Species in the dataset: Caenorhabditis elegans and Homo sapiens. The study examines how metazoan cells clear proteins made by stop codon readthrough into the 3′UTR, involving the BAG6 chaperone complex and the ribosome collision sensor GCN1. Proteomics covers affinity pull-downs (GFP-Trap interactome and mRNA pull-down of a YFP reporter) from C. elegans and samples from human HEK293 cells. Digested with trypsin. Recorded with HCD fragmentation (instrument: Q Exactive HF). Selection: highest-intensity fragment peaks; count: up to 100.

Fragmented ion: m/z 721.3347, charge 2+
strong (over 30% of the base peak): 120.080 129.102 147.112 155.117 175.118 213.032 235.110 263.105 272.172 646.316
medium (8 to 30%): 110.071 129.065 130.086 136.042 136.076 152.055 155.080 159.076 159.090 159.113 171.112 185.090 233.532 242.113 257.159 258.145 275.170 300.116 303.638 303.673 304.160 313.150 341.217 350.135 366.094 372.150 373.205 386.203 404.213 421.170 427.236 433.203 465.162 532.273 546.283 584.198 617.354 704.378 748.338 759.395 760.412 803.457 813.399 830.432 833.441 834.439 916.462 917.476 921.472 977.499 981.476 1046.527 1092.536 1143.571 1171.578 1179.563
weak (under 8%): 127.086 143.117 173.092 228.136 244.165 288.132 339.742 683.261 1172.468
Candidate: VM[Dioxidation]SDFAINQEQK (fairly high, 85%) or another sequence or form (very low, 15%)
Elemental formula: C60H96N16O23S
Calculated monoisotopic mass: 1440.6555 Da
Mass error: -0.4 ppm
Backbone bonds with an ion: 10 of 11
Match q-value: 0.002
Protein: Small ribosomal subunit protein mS39 (PTCD3, Q96EY7)
Order taken from the database: V1-M2
Fragment assignments: 147.112 is y1 +K | 275.170 is y2 +Q | 404.213 is y3 +E | 532.273 is y4 +Q | 646.316 is y5 +N | 759.395 is y6 +I | 830.432 is y7 +A | 977.499 is y8 +F | 1092.536 is y9 +D | 1179.563 is y10 +S | 263.105 is b2 +VM[Dioxidation] | 350.135 is b3 +S | 465.162 is b4 +D | 683.261 is b6 +FA | 129.102 is y1-18 | 130.086 is y1-17 | 257.159 is y2-18 | 258.145 is y2-17 | 386.203 is y3-18 | 813.399 is y7-17 | 235.110 is a2 | 366.094 is internal M[Dioxidation]SD | 372.150 is internal NQE | 421.170 is internal SDFA | 120.080 is F immonium